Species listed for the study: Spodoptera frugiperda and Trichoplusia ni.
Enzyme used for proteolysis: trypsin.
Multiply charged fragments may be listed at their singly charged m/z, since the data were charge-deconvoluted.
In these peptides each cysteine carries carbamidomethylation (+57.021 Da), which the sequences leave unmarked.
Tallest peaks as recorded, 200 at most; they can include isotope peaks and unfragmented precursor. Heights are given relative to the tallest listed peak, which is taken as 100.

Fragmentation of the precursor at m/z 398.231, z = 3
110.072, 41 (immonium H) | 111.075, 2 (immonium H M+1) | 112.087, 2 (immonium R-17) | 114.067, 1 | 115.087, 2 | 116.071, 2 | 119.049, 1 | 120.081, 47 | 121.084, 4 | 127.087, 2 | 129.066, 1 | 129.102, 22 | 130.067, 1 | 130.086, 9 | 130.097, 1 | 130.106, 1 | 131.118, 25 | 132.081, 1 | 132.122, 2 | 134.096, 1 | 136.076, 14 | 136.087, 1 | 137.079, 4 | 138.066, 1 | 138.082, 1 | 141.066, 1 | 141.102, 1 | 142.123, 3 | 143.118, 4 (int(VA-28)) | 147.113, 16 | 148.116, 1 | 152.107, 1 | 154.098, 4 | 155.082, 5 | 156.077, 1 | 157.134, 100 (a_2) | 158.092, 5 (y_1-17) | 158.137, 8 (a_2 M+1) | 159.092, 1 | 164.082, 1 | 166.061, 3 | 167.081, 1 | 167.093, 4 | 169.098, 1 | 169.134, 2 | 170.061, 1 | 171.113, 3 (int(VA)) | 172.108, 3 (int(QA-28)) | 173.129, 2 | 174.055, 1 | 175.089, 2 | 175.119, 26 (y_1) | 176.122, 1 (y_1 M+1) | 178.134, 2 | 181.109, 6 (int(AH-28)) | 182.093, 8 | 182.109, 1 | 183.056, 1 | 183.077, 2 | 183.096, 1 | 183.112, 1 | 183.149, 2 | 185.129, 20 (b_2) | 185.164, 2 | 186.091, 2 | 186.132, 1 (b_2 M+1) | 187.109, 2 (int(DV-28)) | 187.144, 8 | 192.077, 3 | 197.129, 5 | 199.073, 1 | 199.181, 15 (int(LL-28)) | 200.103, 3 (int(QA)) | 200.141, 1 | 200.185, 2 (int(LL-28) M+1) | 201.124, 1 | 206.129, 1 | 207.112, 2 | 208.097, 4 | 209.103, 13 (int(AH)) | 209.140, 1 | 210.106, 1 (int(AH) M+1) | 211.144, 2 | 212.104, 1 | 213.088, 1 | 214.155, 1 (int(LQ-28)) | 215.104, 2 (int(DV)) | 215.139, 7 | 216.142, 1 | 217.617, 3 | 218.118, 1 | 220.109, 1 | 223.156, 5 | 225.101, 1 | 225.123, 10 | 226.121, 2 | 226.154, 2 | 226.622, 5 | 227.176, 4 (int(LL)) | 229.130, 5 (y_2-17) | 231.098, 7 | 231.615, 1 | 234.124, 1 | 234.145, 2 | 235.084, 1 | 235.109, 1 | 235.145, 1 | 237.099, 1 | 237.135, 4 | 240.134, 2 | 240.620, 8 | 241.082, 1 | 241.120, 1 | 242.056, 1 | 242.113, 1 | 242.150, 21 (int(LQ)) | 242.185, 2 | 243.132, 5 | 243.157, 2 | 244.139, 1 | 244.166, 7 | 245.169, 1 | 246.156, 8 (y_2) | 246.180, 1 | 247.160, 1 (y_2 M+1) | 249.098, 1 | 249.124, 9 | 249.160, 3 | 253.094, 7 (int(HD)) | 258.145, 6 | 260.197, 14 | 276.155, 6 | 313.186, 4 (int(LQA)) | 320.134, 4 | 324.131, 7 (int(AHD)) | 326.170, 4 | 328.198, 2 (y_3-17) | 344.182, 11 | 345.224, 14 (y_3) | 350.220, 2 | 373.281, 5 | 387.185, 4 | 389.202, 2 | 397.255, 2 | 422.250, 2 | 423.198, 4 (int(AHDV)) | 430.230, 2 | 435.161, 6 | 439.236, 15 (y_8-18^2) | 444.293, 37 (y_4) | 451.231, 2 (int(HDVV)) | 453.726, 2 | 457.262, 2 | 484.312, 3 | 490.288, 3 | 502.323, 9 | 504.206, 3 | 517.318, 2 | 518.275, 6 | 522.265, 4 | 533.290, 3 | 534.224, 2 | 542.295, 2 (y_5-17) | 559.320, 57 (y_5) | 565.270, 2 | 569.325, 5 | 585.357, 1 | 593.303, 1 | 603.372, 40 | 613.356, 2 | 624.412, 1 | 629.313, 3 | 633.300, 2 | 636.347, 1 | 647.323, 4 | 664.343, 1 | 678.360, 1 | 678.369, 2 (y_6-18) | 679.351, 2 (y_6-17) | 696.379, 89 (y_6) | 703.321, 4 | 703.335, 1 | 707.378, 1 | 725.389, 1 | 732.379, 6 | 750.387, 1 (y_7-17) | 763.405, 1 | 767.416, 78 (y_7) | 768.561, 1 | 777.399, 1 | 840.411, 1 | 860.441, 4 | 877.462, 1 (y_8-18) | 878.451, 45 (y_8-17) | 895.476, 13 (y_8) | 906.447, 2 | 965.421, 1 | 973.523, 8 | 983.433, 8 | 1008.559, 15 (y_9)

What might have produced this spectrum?
ALLQAHDVVAR (confident, 99%)

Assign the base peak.
The identity of the m/z 157.134 peak is a_2: the first 2 residues (AL), charge 1+, minus CO.